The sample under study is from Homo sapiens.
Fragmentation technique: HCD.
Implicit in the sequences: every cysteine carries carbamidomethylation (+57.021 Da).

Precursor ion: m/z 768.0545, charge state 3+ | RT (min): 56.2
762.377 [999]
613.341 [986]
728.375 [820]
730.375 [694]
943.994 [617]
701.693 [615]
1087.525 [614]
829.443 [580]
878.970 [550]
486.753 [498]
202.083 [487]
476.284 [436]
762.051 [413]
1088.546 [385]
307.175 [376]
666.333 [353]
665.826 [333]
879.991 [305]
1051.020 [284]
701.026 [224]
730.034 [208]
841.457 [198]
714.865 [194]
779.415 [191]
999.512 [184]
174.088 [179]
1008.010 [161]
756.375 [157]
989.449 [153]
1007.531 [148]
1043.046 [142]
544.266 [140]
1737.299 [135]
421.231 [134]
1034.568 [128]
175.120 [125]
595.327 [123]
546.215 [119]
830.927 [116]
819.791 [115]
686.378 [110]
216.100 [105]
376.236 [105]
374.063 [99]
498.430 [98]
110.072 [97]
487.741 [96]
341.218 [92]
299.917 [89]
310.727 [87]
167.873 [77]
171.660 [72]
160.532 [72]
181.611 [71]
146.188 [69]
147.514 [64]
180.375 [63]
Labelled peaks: y1 +R = 175.120, y4 +TSI = 476.284, y5 +H = 613.341, y5²⁺ = 307.175, y6 +D = 728.375, y7 +I = 841.457, y7²⁺ = 421.231, y8²⁺ +M = 486.753, y9 +D = 1087.525, y9²⁺ = 544.266, y12²⁺ +DLL = 714.865, y14²⁺ +TK = 829.443, y15²⁺ +V = 878.970, y17²⁺ +QE = 1007.531, y18²⁺ +S = 1051.020, y18³⁺ = 701.026, y19³⁺ +S = 730.034, b2 +NS = 202.083, b5 +SQE = 546.215, b9 = 989.449, b12²⁺ +LLD = 665.826, y5-H2O = 595.327, a2 = 174.088, precursor-H2O³⁺ = 762.051, precursor-NH3³⁺ = 762.377, internal-SQ = 216.100, imm. H = 110.072, b12²⁺+i = 666.333
Candidates, best first:
1) NSSQEVTKDLLDMIDHTSIR [almost certain]
Mods: none | Formula: C95H160N28O36S | Precursor mass error: +6.3 ppm | Explained intensity: 65% | Precursor neutral mass: 2301.142 Da | Order not fixed by the main ion series: Q4-E5, T7-K8, T17-I19